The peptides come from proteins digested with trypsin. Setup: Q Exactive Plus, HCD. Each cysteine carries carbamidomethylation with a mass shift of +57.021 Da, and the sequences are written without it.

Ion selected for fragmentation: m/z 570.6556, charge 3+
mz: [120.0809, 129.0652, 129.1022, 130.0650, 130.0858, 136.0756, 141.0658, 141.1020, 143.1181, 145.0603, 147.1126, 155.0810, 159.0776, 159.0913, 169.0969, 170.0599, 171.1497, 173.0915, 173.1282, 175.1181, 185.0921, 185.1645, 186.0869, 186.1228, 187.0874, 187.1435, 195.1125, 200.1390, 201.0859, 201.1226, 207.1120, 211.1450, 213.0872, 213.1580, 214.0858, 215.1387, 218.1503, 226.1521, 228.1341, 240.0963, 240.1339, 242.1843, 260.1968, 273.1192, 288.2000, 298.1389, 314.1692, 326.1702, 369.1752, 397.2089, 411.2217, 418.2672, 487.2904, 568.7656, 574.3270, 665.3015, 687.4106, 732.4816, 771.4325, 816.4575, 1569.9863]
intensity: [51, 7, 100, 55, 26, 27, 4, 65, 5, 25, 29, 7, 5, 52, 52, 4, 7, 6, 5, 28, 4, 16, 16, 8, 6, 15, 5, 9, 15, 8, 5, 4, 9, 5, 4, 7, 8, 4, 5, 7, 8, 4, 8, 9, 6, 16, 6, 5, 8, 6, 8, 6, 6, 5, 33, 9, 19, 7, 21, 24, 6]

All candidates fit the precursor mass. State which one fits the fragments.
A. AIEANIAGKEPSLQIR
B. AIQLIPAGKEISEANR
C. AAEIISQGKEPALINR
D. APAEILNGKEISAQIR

D

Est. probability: 99%
Fragment ions:
175.12	y1
288.20	y2
487.29	y4
574.33	y5
687.41	y6
816.46	y7
771.43	y14 2+
169.10	b2
240.13	b3
369.18	b4
141.10	a2
298.14	int. PAE
314.17	int. AEI
411.22	int. PAEI